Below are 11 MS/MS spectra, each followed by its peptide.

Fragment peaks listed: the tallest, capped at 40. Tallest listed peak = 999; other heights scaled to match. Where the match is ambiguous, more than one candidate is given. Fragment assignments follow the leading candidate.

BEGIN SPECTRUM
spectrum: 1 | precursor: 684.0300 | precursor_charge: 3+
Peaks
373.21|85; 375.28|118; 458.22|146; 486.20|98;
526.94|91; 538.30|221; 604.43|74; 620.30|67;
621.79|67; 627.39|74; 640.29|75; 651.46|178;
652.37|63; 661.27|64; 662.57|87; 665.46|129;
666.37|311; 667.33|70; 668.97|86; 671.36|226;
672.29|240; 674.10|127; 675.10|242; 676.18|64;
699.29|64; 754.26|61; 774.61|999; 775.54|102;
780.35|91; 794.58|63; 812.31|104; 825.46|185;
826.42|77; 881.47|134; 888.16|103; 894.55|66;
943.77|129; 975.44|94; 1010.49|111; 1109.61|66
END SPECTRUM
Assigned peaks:
640.29 → y6
754.26 → y7
825.46 → y8
526.94 → y11(2+)
620.30 → y13(2+)
774.61 → y16(2+)
888.16 → y18(2+)
699.29 → b6
812.31 → b7
373.21 → b3-NH3
486.20 → b4-NH3
604.43 → b12-H2O(2+)
943.77 → b19-H2O(2+)
671.36 → a6
826.42 → y8 13C
Plausible peptides:
#1 QM[Oxidation]NIPVIADGGIANSGHIVK, highly likely
Precursor error: +0.2 ppm

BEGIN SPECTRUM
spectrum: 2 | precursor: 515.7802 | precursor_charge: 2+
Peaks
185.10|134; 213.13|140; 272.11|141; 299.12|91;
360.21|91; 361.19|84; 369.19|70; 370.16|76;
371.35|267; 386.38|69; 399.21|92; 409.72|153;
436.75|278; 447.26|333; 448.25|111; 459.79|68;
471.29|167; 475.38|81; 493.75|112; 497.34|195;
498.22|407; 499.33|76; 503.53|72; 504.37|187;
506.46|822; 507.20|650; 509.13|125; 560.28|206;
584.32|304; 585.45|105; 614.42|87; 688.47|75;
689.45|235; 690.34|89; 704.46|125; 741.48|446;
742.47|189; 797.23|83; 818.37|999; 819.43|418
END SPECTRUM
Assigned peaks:
360.21 → y3
447.26 → y4
560.28 → y5
689.45 → y6
818.37 → y7
409.72 → y7(2+)
213.13 → b2
471.29 → b4
584.32 → b5
185.10 → a2
506.46 → prec-H2O(2+)
448.25 → y4 13C
585.45 → b5 13C
690.34 → y6 13C
819.43 → y7 13C
Plausible peptides:
#1 IVEEISNAR, almost certain
Precursor error: +0.4 ppm

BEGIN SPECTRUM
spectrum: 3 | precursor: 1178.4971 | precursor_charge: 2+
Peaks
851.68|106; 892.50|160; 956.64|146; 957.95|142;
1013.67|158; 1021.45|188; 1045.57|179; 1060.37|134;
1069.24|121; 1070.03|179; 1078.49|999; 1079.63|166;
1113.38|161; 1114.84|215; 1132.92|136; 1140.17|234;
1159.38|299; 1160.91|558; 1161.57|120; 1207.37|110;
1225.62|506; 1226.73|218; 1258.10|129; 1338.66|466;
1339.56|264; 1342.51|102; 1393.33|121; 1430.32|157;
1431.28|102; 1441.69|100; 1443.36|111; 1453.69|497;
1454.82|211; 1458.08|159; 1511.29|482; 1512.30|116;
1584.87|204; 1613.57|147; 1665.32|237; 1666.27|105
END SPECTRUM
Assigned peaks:
892.50 → y7
1021.45 → y8
1078.49 → y9
1225.62 → y10
1338.66 → y11
1453.69 → y12
956.64 → y16(2+)
1113.38 → b10-H2O
1079.63 → y9 13C
1226.73 → y10 13C
1339.56 → y11 13C
1454.82 → y12 13C
Plausible peptides:
#1 AEEDDDDLDLFGEETEEEKK, highly likely
Precursor error: +1.5 ppm

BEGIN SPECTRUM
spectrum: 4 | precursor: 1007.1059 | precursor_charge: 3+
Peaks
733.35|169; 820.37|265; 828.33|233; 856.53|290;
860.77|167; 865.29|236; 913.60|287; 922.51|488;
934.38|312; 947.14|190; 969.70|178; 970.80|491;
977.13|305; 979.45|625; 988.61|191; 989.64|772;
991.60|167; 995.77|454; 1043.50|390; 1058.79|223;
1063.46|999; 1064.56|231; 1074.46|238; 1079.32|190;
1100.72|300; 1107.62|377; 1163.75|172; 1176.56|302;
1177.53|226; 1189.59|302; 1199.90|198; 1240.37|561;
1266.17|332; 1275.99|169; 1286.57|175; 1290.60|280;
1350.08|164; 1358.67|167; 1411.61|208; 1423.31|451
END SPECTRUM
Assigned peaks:
733.35 → y6
820.37 → y7
934.38 → y8
1063.46 → y9
1176.56 → y10
1290.60 → y11
860.77 → y15(2+)
1189.59 → y22(2+)
1240.37 → y23(2+)
1275.99 → y24(2+)
865.29 → b17(2+)
922.51 → b18(2+)
1043.50 → b20(2+)
1100.72 → b21(2+)
1266.17 → b24(2+)
1358.67 → b26(2+)
1423.31 → b27(2+)
856.53 → b17-H2O(2+)
913.60 → b18-H2O(2+)
1064.56 → y9 13C
1177.53 → y10 13C
Plausible peptides:
#1 KIDLATGQEGGDDGDEQNIENSEDGQER, highly likely
Precursor error: +1.2 ppm

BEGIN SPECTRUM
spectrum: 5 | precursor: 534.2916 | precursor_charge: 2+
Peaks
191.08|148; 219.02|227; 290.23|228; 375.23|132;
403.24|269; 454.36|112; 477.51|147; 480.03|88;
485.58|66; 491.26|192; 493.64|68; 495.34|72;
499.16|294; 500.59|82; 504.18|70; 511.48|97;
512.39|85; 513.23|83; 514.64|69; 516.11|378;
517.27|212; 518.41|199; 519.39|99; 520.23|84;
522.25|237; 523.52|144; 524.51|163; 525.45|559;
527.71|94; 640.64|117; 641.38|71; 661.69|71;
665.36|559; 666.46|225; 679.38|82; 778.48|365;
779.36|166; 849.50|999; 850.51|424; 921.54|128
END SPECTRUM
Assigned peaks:
665.36 → y5
778.48 → y6
849.50 → y7
219.02 → b2
290.23 → b3
403.24 → b4
679.38 → b6
921.54 → b8
191.08 → a2
375.23 → a4
525.45 → prec-H2O(2+)
666.46 → y5 13C
779.36 → y6 13C
850.51 → y7 13C
Plausible peptides:
#1 AFALFEELK, almost certain
Precursor error: -1.2 ppm

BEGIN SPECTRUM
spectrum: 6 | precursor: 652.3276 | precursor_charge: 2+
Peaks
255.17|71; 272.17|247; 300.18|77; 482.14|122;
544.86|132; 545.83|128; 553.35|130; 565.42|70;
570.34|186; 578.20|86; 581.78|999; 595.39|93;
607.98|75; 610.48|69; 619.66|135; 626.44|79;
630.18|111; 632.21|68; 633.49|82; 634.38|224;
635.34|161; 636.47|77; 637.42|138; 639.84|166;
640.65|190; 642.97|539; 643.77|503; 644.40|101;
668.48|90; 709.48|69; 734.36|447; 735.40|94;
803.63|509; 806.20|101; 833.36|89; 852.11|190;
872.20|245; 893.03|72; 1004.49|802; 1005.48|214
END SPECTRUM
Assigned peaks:
578.20 → y5
734.36 → y7
833.36 → y8
1004.49 → y10
300.18 → b2
570.34 → b5
553.35 → b5-NH3
610.48 → b6-NH3
709.48 → b7-NH3
272.17 → a2
642.97 → prec-H2O(2+)
735.40 → y7 13C
1005.48 → y10 13C
Plausible peptides:
#1 WIGNVGVENMGK, highly likely
Precursor error: +1.2 ppm

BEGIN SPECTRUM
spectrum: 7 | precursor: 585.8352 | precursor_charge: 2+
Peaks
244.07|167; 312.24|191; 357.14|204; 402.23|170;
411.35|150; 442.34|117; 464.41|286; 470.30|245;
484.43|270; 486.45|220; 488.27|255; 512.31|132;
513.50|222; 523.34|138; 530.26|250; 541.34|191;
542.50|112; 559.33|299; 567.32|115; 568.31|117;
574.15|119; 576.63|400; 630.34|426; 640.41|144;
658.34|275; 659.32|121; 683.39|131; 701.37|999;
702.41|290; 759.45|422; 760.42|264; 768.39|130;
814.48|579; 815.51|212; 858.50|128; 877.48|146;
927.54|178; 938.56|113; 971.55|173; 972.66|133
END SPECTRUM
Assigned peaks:
488.27 → y4
559.33 → y5
630.34 → y6
701.37 → y7
814.48 → y8
927.54 → y9
464.41 → y9(2+)
244.07 → b3
357.14 → b4
470.30 → b5
541.34 → b6
683.39 → b8
877.48 → b10
523.34 → b6-H2O
442.34 → a5
576.63 → prec-H2O(2+)
702.41 → y7 13C
815.51 → y8 13C
Plausible peptides:
#1 SGVLLAAAGHFK, almost certain
Precursor error: +0.1 ppm

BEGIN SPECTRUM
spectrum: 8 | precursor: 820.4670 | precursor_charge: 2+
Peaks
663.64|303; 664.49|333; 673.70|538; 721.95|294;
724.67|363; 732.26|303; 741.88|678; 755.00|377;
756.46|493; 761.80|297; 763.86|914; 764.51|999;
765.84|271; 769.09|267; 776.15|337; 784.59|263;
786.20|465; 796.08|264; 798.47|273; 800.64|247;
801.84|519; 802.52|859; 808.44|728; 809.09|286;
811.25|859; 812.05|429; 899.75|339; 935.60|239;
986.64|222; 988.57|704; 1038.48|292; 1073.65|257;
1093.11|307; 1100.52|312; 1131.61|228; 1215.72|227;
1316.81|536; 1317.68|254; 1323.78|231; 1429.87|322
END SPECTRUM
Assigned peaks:
673.70 → y6
899.75 → y8
986.64 → y9
1100.52 → y10
1215.72 → y11
1316.81 → y12
1429.87 → y13
1323.78 → b12
811.25 → prec-H2O(2+)
1317.68 → y12 13C
Plausible peptides:
#1 IPLTDNSLIEQVLGK, almost certain
Precursor error: +0.1 ppm

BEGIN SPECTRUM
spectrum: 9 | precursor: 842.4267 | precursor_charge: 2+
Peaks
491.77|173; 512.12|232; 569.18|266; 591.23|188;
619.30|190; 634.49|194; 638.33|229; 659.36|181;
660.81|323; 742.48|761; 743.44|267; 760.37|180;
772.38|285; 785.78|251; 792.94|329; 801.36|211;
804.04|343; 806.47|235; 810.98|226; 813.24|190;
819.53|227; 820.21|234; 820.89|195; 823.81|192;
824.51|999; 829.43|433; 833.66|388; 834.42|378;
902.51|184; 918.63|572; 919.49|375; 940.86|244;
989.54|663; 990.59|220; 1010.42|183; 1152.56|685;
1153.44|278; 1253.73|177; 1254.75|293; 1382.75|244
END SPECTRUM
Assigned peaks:
918.63 → y9
989.54 → y10
1152.56 → y11
1253.73 → y12
1382.75 → y13
742.48 → y14(2+)
772.38 → y7-H2O
819.53 → b8-H2O
833.66 → prec-H2O(2+)
919.49 → y9 13C
990.59 → y10 13C
1153.44 → y11 13C
Plausible peptides:
#1 TVTETYAAGETGDLKK, highly likely
Precursor error: +1.5 ppm

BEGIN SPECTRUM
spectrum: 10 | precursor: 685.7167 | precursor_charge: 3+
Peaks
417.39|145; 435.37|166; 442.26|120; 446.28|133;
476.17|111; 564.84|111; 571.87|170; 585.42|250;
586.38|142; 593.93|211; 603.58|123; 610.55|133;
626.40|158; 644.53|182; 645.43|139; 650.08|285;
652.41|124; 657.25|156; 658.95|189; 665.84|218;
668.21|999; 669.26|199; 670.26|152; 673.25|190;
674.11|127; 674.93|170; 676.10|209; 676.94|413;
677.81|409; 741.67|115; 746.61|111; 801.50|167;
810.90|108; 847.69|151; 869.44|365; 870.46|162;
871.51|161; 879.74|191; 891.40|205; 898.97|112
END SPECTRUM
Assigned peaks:
417.39 → y3
869.44 → y7
650.08 → y11(2+)
593.93 → b12(2+)
442.26 → b5-H2O
626.40 → b7-H2O or y5-NH3
870.46 → y7 13C
Plausible peptides:
#1 SSLATAIIQATEPELILER, highly likely
Precursor error: +1.1 ppm

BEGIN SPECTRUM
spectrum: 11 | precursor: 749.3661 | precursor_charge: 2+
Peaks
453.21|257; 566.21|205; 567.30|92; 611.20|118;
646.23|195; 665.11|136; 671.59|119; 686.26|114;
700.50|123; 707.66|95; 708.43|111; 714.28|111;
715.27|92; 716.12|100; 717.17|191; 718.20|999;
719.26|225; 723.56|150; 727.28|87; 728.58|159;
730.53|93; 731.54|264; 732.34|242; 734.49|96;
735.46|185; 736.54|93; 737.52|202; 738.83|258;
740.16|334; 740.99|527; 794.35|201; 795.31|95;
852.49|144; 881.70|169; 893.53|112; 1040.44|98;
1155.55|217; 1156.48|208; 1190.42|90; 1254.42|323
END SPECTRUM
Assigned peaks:
453.21 → y3
566.21 → y4
665.11 → y5
794.35 → y6
893.53 → y7
1040.44 → y8
1155.55 → y9
1254.42 → y10
671.59 → y11(2+)
686.26 → b7-H2O
1190.42 → b11-H2O
740.16 → prec-H2O(2+)
567.30 → y4 13C
795.31 → y6 13C
Plausible peptides:
#1 VGSVDM[Oxidation]VEVIYDR, almost certain
Precursor error: -0.3 ppm

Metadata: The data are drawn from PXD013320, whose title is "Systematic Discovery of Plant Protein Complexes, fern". Organism: Ceratopteris richardii. Digestion: trypsin. Instrument = Orbitrap Fusion. Low-resolution MS/MS; allow 0.5 m/z on fragment masses.